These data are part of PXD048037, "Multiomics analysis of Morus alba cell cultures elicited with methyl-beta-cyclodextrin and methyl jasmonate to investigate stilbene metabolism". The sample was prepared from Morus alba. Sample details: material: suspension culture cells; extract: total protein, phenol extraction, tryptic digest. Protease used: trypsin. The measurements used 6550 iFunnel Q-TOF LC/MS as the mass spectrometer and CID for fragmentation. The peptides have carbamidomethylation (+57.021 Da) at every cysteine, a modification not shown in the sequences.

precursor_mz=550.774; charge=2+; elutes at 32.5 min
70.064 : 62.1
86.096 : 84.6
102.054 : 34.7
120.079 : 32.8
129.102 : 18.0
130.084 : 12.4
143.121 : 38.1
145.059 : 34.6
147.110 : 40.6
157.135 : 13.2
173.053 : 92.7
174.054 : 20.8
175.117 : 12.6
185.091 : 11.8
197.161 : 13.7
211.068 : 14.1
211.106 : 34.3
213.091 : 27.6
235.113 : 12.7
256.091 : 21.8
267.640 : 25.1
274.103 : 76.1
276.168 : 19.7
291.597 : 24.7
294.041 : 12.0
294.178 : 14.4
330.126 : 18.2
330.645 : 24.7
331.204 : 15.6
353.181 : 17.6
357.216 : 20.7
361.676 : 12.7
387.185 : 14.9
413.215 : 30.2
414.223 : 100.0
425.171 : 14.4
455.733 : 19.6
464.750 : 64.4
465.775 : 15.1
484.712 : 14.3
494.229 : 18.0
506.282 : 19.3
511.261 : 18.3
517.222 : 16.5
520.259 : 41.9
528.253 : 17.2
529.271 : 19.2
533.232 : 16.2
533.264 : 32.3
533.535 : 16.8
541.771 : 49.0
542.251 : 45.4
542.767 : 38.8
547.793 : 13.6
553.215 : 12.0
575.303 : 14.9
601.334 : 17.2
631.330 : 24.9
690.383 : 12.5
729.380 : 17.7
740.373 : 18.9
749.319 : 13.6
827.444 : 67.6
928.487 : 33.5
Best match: (+43.01)-ETPEAHVFK
ID confidence: 0.85
Close rivals: nothing close
Calculated monoisotopic mass: 1099.5298 Da; Intensity explained: 47%; Bond coverage: 4 of 8
Peaks accounted for:
70.064 : 62.1 [P immonium]
86.096 : 84.6 [n/a]
102.054 : 34.7 [E immonium]
120.079 : 32.8 [F immonium]
129.102 : 18.0 [y1-H2O]
130.084 : 12.4 [y1-NH3]
143.121 : 38.1 [n/a]
145.059 : 34.6 [a1]
147.110 : 40.6 [n/a]
157.135 : 13.2 [n/a]
173.053 : 92.7 [b1]
174.054 : 20.8 [b1 iso1]
175.117 : 12.6 [n/a]
185.091 : 11.8 [n/a]
197.161 : 13.7 [n/a]
211.068 : 14.1 [n/a]
211.106 : 34.3 [n/a]
213.091 : 27.6 [n/a]
235.113 : 12.7 [n/a]
256.091 : 21.8 [b2-H2O]
267.640 : 25.1 [n/a]
274.103 : 76.1 [b2]
276.168 : 19.7 [y2-H2O]
291.597 : 24.7 [n/a]
294.041 : 12.0 [n/a]
294.178 : 14.4 [y2]
330.126 : 18.2 [n/a]
330.645 : 24.7 [n/a]
331.204 : 15.6 [n/a]
353.181 : 17.6 [n/a]
357.216 : 20.7 [n/a]
361.676 : 12.7 [n/a]
387.185 : 14.9 [n/a]
413.215 : 30.2 [n/a]
414.223 : 100.0 [y7++]
425.171 : 14.4 [n/a]
455.733 : 19.6 [n/a]
464.750 : 64.4 [y8++]
465.775 : 15.1 [n/a]
484.712 : 14.3 [n/a]
494.229 : 18.0 [n/a]
506.282 : 19.3 [n/a]
511.261 : 18.3 [n/a]
517.222 : 16.5 [n/a]
520.259 : 41.9 [n/a]
528.253 : 17.2 [n/a]
529.271 : 19.2 [n/a]
533.232 : 16.2 [n/a]
533.264 : 32.3 [n/a]
533.535 : 16.8 [n/a]
541.771 : 49.0 [precursor-H2O++]
542.251 : 45.4 [precursor-NH3++]
542.767 : 38.8 [n/a]
547.793 : 13.6 [n/a]
553.215 : 12.0 [b5-H2O]
575.303 : 14.9 [n/a]
601.334 : 17.2 [y5]
631.330 : 24.9 [n/a]
690.383 : 12.5 [n/a]
729.380 : 17.7 [n/a]
740.373 : 18.9 [n/a]
749.319 : 13.6 [n/a]
827.444 : 67.6 [y7]
928.487 : 33.5 [y8]